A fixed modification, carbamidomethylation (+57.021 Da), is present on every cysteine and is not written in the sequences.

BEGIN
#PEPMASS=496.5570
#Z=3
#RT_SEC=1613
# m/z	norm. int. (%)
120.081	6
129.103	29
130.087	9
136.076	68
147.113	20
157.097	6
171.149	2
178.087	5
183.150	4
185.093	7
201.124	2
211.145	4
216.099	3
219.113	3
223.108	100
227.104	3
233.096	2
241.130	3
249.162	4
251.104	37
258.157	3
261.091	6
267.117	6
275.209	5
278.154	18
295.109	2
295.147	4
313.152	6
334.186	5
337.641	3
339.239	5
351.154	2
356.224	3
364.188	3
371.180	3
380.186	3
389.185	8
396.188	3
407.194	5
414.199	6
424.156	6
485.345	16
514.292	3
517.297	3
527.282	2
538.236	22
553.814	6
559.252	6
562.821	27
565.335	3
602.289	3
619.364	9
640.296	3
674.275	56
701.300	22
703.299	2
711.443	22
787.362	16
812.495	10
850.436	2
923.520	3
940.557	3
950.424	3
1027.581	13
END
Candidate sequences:
1. TREGN(+0.98)DLYMEMK	high, 95%
Mods: deamidation on N5 | Chemical formula: C61H98N16O23S2 | Mass error: +4.0 ppm | Bond coverage: 8 of 11 | From protein: ATP synthase subunit beta, chloroplastic (atpB, P19366) | Protein positions: 206-217
Assigned peaks: imm. Y 136.076, b6 674.275, y1-H2O 129.103, y5 701.300, y4 538.236, y1 147.113, y2 278.154, b7 787.362, y1-NH3 130.087, y3-H2O 389.185, int. YME 424.156, b5 559.252, y3 407.194, b2-NH3 241.130, b6²⁺ 337.641, b8 950.424, b2 258.157, y5²⁺ 351.154

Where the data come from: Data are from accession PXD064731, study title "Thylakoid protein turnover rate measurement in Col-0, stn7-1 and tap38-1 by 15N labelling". Species: Arabidopsis thaliana. Thylakoid proteins reduced (TCEP), alkylated (iodoacetamide), trypsin in-solution digest, C18 desalting; nano-LC (Ultimate 3000, PepMap C18) on Orbitrap Exploris 240 with a long acetonitrile gradient; 15N metabolic labelling for turnover. Digest: trypsin. Spectra were acquired by HCD fragmentation; the instrument was Orbitrap Exploris 240.